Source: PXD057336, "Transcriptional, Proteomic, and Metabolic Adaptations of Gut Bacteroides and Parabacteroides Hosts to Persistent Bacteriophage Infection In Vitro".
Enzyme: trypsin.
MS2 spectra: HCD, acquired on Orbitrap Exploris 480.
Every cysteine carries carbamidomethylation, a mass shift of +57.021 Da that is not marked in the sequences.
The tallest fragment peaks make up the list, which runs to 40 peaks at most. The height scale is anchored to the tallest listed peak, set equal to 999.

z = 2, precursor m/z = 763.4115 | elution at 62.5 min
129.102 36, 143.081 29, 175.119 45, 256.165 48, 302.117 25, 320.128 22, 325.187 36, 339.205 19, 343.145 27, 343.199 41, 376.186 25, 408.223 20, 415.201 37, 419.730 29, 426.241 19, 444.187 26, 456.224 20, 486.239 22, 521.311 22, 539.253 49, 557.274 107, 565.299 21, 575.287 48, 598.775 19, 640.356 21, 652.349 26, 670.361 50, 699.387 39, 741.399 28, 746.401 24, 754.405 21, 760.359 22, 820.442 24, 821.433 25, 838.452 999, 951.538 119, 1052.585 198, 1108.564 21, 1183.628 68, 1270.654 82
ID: AALSMTIPTGTGIHR
Certainty: confident, 99%
Explained intensity: 81%
Bond coverage: 9 of 14
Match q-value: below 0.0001
Residues whose order the peaks leave open: G10-H14
What each peak is: 143.081 is b(2); 175.119 is y(1); 256.165 is b(3); 302.117 is int(SMT-H2O); 320.128 is int(SMT); 325.187 is b(4)-H2O; 343.199 is b(4); 419.730 is y(8)²⁺; 456.224 is b(5)-H2O; 557.274 is b(6)-H2O; 575.287 is b(6); 640.356 is y(6); 670.361 is b(7)-H2O; 741.399 is y(7); 754.405 is precursor-H2O²⁺; 820.442 is y(8)-H2O; 821.433 is y(8)-NH3; 838.452 is y(8); 951.538 is y(9); 1052.585 is y(10); 1183.628 is y(11); 1270.654 is y(12)